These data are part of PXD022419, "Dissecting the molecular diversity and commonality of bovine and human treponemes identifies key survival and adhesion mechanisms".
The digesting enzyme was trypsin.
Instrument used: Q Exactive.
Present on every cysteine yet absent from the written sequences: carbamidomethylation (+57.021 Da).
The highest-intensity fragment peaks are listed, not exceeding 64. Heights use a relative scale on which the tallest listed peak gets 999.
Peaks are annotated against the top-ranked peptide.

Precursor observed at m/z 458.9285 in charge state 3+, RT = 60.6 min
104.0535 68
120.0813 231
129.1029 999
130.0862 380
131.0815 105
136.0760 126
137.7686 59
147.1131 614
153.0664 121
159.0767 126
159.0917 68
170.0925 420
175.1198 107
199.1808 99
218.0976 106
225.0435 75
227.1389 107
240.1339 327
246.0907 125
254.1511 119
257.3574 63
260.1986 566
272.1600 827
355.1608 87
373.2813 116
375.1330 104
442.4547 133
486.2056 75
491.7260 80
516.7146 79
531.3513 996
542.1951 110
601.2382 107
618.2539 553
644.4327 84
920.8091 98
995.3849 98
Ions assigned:
* 147.1131 = y1
* 260.1986 = y2
* 373.2813 = y3
* 531.3513 = y5
* 644.4327 = y6
* 246.0907 = b2
* 375.1330 = b3
* 618.2539 = b5
* 129.1029 = y1-18
* 130.0862 = y1-17
* 486.2056 = b4-17
* 218.0976 = a2
* 131.0815 = int(SA-28)
* 159.0767 = int(SA)
* 254.1511 = int(ISA-18)
* 272.1600 = int(ISA)
* 104.0535 = M immonium
Peptide call: NMEKDIISAIIK, probability 99%
Molecular formula: C60H107N15O19S | Error: +3.5 ppm | Intensity explained: 70% | Cleavages seen: 8 of 11 | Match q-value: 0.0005 | Protein match: Glycosyltransferase (FUT82_16500, A0A0B7GV18) | Location: 143-154 | Order not shown by the fragments: N1-M2, K4-D5, S8-A9